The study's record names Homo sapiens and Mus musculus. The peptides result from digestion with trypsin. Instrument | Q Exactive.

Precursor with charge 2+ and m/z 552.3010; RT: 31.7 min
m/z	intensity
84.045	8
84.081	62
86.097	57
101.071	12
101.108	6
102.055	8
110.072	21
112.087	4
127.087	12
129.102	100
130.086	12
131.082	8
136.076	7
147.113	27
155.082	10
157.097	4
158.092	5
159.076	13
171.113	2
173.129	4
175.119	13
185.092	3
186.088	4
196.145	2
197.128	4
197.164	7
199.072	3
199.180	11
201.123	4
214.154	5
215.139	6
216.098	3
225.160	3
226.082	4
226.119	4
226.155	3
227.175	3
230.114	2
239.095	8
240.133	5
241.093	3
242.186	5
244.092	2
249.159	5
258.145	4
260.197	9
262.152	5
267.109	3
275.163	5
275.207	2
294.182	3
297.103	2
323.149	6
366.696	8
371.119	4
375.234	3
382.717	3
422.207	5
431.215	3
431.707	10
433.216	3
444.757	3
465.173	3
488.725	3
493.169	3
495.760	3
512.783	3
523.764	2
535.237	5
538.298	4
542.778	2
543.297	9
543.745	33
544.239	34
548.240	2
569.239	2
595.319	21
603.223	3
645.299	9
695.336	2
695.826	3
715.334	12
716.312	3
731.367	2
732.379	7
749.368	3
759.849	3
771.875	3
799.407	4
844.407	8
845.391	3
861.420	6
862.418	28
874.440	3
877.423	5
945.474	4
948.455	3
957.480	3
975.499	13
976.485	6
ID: KLSEQEELK (prob. 98%)
Formula: C47H82N12O18
Calculated mass: 1102.5870 Da
Precursor error: +0.4 ppm
Explained intensity: 45%
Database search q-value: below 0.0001
From protein: Structural maintenance of chromosomes flexible hinge domain-containing protein 1 (SMCHD1, A6NHR9)
Location: 1695-1703
Species: Homo sapiens
Order not fixed by the main ion series: S3-E7
Peaks accounted for: 147.113 = y_1, 260.197 = y_2, 862.418 = y_7, 431.707 = y_7 2+, 975.499 = y_8, 242.186 = b_2, 844.407 = b_7, 957.480 = b_8, 129.102 = y_1-H2O, 130.086 = y_1-NH3, 845.391 = y_7-NH3, 225.160 = b_2-NH3, 101.108 = a_1, 543.297 = p-H2O 2+, 84.045 = imm. E-H2O, 84.081 = imm. K-NH3, 86.097 = imm. L/I, 101.071 = imm. Q, 102.055 = imm. E
Likely interfering peptide: QDEHGYISR (2+), giving 175.119 = y_1, 244.092 = b_2, 262.152 = y_2, 375.234 = y_3, 538.298 = y_4, 595.319 = y_5, 732.379 = y_6, 861.420 = y_7